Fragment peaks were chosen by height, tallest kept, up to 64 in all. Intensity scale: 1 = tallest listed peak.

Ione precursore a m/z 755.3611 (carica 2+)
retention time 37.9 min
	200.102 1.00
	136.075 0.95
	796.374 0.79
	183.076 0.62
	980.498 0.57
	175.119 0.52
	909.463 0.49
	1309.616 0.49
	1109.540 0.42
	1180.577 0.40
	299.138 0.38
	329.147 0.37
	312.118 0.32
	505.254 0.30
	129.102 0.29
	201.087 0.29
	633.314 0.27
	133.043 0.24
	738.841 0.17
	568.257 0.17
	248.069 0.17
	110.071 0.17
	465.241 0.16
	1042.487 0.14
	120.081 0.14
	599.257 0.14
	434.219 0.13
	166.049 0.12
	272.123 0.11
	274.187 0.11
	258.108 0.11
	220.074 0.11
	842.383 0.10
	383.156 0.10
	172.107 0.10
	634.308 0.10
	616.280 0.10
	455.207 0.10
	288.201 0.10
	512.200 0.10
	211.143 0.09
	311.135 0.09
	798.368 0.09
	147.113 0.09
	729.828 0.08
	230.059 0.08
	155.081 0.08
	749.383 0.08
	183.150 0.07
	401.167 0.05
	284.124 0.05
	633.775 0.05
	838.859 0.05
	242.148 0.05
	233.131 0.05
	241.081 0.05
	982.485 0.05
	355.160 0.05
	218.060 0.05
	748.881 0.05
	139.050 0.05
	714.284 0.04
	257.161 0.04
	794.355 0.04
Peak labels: y1+ +R 175.119, y2+ +V 274.187, y3+ +C[Carbamidomethyl] 434.219, y4+ +A 505.254, y5+ +Q 633.314, y6+ +Y 796.374, y7+ +L 909.463, y8+ +A 980.498, y9+ +E 1109.540, y10+ +A 1180.577, y11+ +E 1309.616, b2+ +AQ 200.102, b3+ +E 329.147, y2-NH3+ 257.161, y5-NH3+ 616.280, b2-NH3+ 183.076, b3-H2O+ 311.135, b3-NH3+ 312.118, b4-NH3+ 383.156, b5-NH3+ 512.200, a2+ 172.107, int(EA) 201.087, int(QE) 258.108, int(AEA) 272.123, int(EAEA) 401.167, C(cam) immonium 133.043, Y immonium 136.075
What it could be:
#1 AQEAEALYQAC[Carbamidomethyl]VR with an M+1 precursor: 90%
Elemental formula: C63H101N19O22S
Share of listed intensity explained: 70%
Taxon: Homo sapiens
Measured neutral mass: 1508.708 Da (M+1 peak)
Order not fixed by the main ion series: A1-Q2

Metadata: The specimen is from Homo sapiens. Sample details: clinical group: rheumatoid arthritis; material: CD8+ T cells; treatment: tocilizumab; time: 4 months; method: LC-MS/MS Q Exactive. Proteolysis: trypsin. Fragment ions were generated by HCD.